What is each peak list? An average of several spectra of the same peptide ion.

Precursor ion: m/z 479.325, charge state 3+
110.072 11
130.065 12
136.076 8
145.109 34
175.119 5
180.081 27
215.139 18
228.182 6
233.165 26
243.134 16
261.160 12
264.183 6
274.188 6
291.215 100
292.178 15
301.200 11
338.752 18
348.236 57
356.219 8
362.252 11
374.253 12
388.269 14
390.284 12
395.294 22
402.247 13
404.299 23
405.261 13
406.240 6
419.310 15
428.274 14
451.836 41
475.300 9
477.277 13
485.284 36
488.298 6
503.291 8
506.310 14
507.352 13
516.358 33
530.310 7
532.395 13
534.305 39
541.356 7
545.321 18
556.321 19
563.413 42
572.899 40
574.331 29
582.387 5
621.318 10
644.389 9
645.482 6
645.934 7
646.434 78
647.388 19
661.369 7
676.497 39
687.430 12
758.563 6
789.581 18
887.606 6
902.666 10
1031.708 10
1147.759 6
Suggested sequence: (+144.10)-FIELIIK(+144.10)K(+144.10) - 0.99
Formula: C62[13C]9H122N13[15N]3O14
Calculated monoisotopic mass: 1434.9539 Da
Bond coverage: 7 of 7
Order taken from the database: none
Fragment matches:
110.072 11 ?
130.065 12 ?
136.076 8 ?
145.109 34 intact tag
175.119 5 ?
180.081 27 ?
215.139 18 internal IE-CO
228.182 6 ?
233.165 26 ?
243.134 16 internal IE
261.160 12 ?
264.183 6 a(1)
274.188 6 y(1)-NH3
291.215 100 y(1)
292.178 15 b(1)
301.200 11 ?
338.752 18 y(3)^2+
348.236 57 ?
356.219 8 internal IEL
362.252 11 ?
374.253 12 ?
388.269 14 ?
390.284 12 ?
395.294 22 y(4)^2+
402.247 13 ?
404.299 23 ?
405.261 13 b(2)
406.240 6 ?
419.310 15 ?
428.274 14 ?
451.836 41 y(5)^2+
475.300 9 ?
477.277 13 ?
485.284 36 ?
488.298 6 ?
503.291 8 ?
506.310 14 a(3)
507.352 13 y(6)-H2O^2+
516.358 33 y(6)^2+
530.310 7 ?
532.395 13 ?
534.305 39 b(3)
541.356 7 ?
545.321 18 ?
556.321 19 ?
563.413 42 y(2)
572.899 40 y(7)^2+
574.331 29 ?
582.387 5 ?
621.318 10 ?
644.389 9 ?
645.482 6 ?
645.934 7 ?
646.434 78 ?
647.388 19 b(4)
661.369 7 ?
676.497 39 y(3)
687.430 12 ?
758.563 6 ?
789.581 18 y(4)
887.606 6 ?
902.666 10 y(5)
1031.708 10 y(6)
1147.759 6 ?

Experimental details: Source species: Plasmodium falciparum. Precursor fragmentation: HCD.